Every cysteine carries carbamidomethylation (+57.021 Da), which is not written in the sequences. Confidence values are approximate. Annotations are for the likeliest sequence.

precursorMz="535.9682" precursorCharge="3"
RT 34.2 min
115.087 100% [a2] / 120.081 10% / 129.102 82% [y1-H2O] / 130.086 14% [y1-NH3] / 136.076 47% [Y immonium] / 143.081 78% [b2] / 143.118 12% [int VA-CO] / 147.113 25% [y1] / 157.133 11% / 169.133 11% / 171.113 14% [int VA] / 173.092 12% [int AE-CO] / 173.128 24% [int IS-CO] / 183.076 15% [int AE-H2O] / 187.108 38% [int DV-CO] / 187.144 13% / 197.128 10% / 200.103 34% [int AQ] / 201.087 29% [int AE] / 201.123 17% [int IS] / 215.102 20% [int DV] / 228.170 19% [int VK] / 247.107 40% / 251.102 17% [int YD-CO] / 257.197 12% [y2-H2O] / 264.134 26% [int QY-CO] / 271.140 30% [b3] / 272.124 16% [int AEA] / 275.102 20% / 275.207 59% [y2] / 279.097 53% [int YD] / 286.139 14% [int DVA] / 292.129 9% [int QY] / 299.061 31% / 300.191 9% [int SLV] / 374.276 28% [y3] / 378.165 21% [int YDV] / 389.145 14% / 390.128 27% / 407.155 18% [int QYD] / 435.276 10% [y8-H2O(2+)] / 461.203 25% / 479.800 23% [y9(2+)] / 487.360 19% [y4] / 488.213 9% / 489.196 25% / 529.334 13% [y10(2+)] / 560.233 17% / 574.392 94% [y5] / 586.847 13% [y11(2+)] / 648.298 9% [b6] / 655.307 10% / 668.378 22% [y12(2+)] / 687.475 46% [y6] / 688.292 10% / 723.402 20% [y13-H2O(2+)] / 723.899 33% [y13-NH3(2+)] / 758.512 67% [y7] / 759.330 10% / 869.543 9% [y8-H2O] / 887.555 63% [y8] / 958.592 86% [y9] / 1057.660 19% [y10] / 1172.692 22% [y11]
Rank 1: AAQYDVAEAISLVKK [0.99]
PTMs: none | Error: +3.4 ppm | Share of listed intensity explained: 83% | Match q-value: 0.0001 | Neutral mass: 1604.883 Da | Stretches of unproven order: none

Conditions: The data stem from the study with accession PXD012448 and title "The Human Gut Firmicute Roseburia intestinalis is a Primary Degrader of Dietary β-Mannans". Sample organism: Roseburia intestinalis L1-82. The study asks how the gut Firmicute Roseburia intestinalis degrades dietary β-mannans. Cultures grown on YCFA with glucose or acetylated galactoglucomannan (AcGGM) as sole carbon source were compared by label-free proteomics of gel-fractionated proteins. Sample conditions: strain: L1-82; genome: PRJNA30005; medium: YCFA with 0.5% glucose; time: mid-exponential phase. Cleavage enzyme: trypsin. These are HCD spectra acquired on Q Exactive.